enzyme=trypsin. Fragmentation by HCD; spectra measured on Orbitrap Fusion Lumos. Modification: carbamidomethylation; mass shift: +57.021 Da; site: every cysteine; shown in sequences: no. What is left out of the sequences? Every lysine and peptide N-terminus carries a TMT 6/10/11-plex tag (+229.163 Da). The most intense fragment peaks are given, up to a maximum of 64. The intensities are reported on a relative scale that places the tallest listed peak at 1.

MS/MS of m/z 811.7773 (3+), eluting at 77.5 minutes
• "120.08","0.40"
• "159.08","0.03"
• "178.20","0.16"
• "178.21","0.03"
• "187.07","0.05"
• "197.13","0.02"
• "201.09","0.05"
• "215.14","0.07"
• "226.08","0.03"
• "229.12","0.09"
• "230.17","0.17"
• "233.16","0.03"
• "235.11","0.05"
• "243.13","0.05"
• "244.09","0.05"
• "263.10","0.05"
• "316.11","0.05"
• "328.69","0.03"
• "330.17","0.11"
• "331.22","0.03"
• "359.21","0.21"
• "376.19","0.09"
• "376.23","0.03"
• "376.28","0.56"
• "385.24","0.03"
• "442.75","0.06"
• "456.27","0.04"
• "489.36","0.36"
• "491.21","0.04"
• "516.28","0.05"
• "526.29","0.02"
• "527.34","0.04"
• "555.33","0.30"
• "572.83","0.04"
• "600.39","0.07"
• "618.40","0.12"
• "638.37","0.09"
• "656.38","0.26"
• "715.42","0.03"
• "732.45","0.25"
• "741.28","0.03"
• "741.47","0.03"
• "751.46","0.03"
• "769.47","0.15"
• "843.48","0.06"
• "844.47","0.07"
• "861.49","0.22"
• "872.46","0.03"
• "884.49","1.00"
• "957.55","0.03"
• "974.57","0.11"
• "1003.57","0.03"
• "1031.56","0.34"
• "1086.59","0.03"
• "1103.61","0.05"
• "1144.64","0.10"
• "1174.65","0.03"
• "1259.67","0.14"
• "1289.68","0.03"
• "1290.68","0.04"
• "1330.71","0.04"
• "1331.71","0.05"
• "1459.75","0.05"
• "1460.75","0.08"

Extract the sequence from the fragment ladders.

With a charge of 3+, the precursor at m/z 811.7773 amounts to 2432.310 Da as a neutral molecule.

Start at 19.018 (water plus a proton) and follow the y series from the C-terminus:
y1 376.28: +357.26 = K(+229.16)
y2 489.36: +113.08 = L/I
y3 618.40: +129.04 = E
y4 732.45: +114.05 = N
y5 861.49: +129.04 = E
y6 974.57: +113.08 = L/I
y7 1103.61: +129.04 = E
y8 1174.65: +71.04 = A
y9 1289.68: +115.03 = D
Mass difference, last y ion to MH+: 1143.64 = an open gap

b-ion series, N-terminus onward, starting at 1.007 (a proton):
b1 359.21: +358.20 = E with the terminal +229.16
b2 456.27: +97.06 = P
b3 555.33: +99.06 = V
b4 656.38: +101.05 = T
b5 769.47: +113.09 = L/I
b6 884.49: +115.02 = D
b7 1031.56: +147.07 = F
b8 1144.64: +113.08 = L/I
b9 1259.67: +115.03 = D
b10 1330.71: +71.04 = A
b11 1459.75: +129.04 = E

The matched sequence, EPVTLDFLDAELENEIK, has a theoretical mass of 2432.309 Da. Note that the steps do not separate L from I.

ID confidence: secure, 99%
Peak identities: 884.49: b6; 376.28: y1; 120.08: F immonium; 489.36: y2; 1031.56: b7; 555.33: b3; 656.38: b4; 732.45: y4; 861.49: y5; 359.21: b1; 230.17: whole tag; 769.47: b5; 1259.67: b9; 618.40: y3; 330.17: TLD internal; 974.57: y6; 1144.64: b8; 376.19: LDF internal; 229.12: LD internal; 638.37: b4-H2O; 1460.75: b11 13C; 215.14: TL internal; 844.47: y5-NH3; 600.39: y3-H2O; 843.48: y5-H2O; 243.13: EL internal; 201.09: AE internal; 1459.75: b11; 244.09: EN internal; 316.11: DAE internal; 187.07: DA internal; 235.11: DF-CO internal; 1331.71: b10 13C; 1103.61: y7; 263.10: DF internal; 1290.68: y9 13C; 1330.71: b10; 491.21: DFLD internal; 527.34: a3; 456.27: b2; 226.08: EN-H2O internal; 1289.68: y9; 159.08: DA-CO internal; 741.47: a5; 331.22: a1; 1003.57: a7; 751.46: b5-H2O; 715.42: y4-NH3; 1174.65: y8; 1086.59: y7-NH3; 957.55: y6-NH3; 526.29: PVTLD internal; 197.13: PV internal